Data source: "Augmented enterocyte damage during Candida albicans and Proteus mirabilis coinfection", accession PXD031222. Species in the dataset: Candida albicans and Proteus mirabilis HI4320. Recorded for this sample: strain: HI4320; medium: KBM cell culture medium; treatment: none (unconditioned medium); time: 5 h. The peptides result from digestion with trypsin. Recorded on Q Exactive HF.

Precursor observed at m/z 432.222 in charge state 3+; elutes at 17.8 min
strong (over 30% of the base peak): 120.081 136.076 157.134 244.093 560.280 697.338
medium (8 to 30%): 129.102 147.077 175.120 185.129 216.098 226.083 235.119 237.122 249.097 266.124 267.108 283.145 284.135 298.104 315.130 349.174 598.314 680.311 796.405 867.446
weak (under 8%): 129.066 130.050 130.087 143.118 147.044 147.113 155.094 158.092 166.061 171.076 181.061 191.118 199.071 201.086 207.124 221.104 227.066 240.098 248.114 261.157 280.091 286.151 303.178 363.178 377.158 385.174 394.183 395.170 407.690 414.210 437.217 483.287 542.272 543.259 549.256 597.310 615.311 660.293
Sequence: AINEAVHEQQR [firm, 99%]
PTMs: none
Monoisotopic mass: 1293.6426 Da
Intensity explained: 44%
Cleavages seen: 7 of 10
Organism: Proteus mirabilis
Order not fixed by the main ion series: A1-I2, N3-E4, E8-Q9
Peak assignments: y1 (175.120), y2 (303.178), y4 (560.280), y5 (697.338), y5++ (349.174), y6 (796.405), y7 (867.446), b2 (185.129), y1-NH3 (158.092), y2-NH3 (286.151), y3-NH3 (414.210), y4-H2O (542.272), y4-NH3 (543.259), y5-NH3 (680.311), a2 (157.134), int NEA (315.130), int HEQ-H2O (377.158), int HEQ (395.170), int EAVH (437.217)